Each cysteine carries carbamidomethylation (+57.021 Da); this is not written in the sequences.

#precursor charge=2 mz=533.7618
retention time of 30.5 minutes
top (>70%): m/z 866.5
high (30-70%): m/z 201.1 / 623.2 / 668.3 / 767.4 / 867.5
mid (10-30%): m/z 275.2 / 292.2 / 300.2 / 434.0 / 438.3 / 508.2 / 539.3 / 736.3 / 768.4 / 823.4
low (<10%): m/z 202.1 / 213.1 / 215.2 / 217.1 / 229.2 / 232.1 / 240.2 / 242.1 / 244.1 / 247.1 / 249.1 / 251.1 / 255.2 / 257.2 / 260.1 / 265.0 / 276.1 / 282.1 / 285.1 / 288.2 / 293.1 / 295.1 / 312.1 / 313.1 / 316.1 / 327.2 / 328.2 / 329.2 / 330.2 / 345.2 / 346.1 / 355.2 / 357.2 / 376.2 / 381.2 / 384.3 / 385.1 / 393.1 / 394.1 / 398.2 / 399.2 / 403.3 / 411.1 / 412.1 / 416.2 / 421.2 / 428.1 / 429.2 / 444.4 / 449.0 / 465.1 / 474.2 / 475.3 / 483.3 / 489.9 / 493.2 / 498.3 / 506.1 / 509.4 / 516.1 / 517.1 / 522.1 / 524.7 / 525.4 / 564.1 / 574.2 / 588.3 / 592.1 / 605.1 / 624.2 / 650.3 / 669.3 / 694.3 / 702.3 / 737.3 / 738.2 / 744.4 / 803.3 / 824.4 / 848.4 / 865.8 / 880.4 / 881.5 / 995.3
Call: ADGSLDYIGR
Confidence in the match: strong
Other contenders: none in contention
Monoisotopic mass: 1065.5091 Da
Matched intensity: 18%
Measured neutral mass: 1065.509 Da
Order not shown by the fragments: A1-D2, G9-R10
Peak assignments: y2 +GR 232.1, y3 +I 345.2, y4 +Y 508.2, y5 +D 623.2, y5^2 312.1, y6 +L 736.3, y7 +S 823.4, y8 +G 880.4, b3 +ADG 244.1, y3-H2O 327.2, y3-NH3 328.2, y4 iso1 509.4, y5 iso1 624.2, y6 iso1 737.3, y7 iso1 824.4, y8 iso1 881.5

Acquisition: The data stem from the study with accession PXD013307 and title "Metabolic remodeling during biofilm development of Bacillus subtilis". organism=Bacillus subtilis subsp. subtilis NCIB 3610 = ATCC 6051 = DSM 10. Sample details: strain: NCIB 3610; material: pellicle biofilm cells; time: 32 h. The enzyme used for digestion was trypsin. Fragmentation: HCD. The fragment scans are low resolution (about ±0.5 m/z).